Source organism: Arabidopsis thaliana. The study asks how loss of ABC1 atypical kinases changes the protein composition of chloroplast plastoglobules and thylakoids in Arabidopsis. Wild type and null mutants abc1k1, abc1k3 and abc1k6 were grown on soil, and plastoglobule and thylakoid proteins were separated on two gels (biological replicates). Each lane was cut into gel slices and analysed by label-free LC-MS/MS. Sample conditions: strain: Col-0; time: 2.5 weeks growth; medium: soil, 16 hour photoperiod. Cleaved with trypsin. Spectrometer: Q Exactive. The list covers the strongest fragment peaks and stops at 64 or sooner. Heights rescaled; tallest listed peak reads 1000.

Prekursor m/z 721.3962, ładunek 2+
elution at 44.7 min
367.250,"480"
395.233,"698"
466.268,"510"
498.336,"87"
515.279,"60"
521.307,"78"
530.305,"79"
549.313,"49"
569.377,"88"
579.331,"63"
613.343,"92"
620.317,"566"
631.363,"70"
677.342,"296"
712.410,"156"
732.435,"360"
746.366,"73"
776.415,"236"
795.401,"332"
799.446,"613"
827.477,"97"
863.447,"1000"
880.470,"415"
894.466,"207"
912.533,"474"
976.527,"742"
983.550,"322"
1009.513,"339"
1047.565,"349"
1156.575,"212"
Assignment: [Gln->pyro-Glu]-QGLLALSVM[Oxidation]QNLR
Estimated probability: 99%
PTMs: cyclisation to pyroglutamate on the N-terminus and oxidation on M9
Matched intensity: 58%
Backbone bonds with an ion: 6 of 12
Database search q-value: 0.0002
Measured neutral mass: 1440.778 Da
Order taken from the database: Q1-L4, Q10-R13
Explained peaks:
m/z 530.305: y4
m/z 677.342: y5 +M[Oxidation]
m/z 776.415: y6 +V
m/z 863.447: y7 +S
m/z 976.527: y8 +L
m/z 1047.565: y9 +A
m/z 395.233: b4
m/z 466.268: b5 +A
m/z 613.343: y5-CH4SO
m/z 712.410: y6-CH4SO
m/z 799.446: y7-CH4SO
m/z 912.533: y8-CH4SO
m/z 515.279: y9-H2O^2